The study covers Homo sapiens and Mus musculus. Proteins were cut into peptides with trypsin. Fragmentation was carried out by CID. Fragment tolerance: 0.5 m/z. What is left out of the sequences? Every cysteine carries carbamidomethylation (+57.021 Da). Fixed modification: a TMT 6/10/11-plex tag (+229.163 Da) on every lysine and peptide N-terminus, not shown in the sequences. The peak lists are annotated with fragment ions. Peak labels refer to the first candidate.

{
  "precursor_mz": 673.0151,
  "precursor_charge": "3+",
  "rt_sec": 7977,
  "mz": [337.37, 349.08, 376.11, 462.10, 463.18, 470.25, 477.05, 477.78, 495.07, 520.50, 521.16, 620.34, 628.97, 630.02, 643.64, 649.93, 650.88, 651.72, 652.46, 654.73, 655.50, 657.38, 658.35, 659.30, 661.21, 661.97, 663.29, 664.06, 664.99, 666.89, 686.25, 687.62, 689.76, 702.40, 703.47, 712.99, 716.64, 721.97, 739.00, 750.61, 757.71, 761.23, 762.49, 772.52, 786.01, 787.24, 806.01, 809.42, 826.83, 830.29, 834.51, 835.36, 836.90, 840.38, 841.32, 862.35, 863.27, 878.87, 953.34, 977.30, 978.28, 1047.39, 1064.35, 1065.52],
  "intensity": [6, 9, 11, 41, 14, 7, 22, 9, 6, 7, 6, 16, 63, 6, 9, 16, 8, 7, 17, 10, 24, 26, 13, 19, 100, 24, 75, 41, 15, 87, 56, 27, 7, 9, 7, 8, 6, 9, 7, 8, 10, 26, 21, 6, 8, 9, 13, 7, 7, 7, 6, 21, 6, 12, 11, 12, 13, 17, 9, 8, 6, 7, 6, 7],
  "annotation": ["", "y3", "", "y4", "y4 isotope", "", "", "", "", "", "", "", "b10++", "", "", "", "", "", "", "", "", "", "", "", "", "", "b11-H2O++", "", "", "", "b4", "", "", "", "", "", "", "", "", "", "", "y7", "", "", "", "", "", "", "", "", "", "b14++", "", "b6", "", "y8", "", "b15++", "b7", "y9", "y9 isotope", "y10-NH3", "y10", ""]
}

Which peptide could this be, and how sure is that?
1) IDDIPGLSDTSPDLSSR (very high, 99%)

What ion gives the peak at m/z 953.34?
The ion at m/z 953.34 is b7, corresponding to the first 7 residues (IDDIPGL), charge 1+.

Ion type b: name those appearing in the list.
b4, b6, b7, b10, b14 and b15.